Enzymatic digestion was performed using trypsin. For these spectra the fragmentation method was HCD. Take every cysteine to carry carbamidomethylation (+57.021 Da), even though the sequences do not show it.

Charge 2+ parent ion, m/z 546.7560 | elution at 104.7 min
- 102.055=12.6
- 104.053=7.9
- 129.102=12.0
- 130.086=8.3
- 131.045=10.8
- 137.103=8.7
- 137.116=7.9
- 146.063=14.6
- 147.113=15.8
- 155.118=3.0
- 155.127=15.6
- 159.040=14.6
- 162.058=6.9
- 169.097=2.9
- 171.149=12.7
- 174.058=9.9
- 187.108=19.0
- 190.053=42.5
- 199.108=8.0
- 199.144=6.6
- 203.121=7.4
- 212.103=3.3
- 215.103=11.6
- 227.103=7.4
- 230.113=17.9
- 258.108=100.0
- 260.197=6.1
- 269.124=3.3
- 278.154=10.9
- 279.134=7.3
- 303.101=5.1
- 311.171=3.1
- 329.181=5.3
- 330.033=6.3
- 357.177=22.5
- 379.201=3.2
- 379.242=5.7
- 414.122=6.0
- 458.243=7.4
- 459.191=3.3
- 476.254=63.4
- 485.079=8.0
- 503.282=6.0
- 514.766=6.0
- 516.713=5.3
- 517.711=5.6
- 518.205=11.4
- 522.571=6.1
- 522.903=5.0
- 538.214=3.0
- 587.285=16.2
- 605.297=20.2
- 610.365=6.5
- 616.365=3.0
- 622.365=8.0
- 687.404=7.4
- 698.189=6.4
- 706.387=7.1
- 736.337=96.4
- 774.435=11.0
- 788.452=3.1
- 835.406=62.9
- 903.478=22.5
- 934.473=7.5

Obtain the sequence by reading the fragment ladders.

With m/z 546.7560 and charge 2+, the precursor has a neutral mass of 1091.497 Da.

y ions, from the C-terminus, starting at water plus a proton (19.018):
y1 147.113: +128.095 = K
y2 278.154: +131.041 = M
y3 379.201: +101.047 = T
y4 476.254: +97.053 = P
y5 605.297: +129.043 = E
y6 736.337: +131.040 = M
y7 835.406: +99.069 = V
y8 934.473: +99.067 = V
MH+ exceeds the last y ion by 158.03, corresponding to D with the terminal +43.01

b series, reading in from the N-terminus, initial value a proton (1.007):
b1 159.040: +158.033 = D with the terminal +43.01
b2 258.108: +99.068 = V
b3 357.177: +99.069 = V

Assigned peptide (carb)-DVVMEPTMK, theoretical mass 1091.499 Da.

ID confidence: very strong, 99%
Fragment ions: 147.11 = y(1); 278.15 = y(2); 379.20 = y(3); 476.25 = y(4); 605.30 = y(5); 736.34 = y(6); 835.41 = y(7); 934.47 = y(8); 159.04 = b(1); 258.11 = b(2); 357.18 = b(3); 129.10 = y(1)-H2O; 130.09 = y(1)-NH3; 458.24 = y(4)-H2O; 587.29 = y(5)-H2O; 131.05 = a(1); 230.11 = a(2); 329.18 = a(3); 171.15 = int VV-CO; 199.11 = int PT; 199.14 = int VV; 227.10 = int EP; 459.19 = int MEPT; 102.06 = imm E; 104.05 = imm M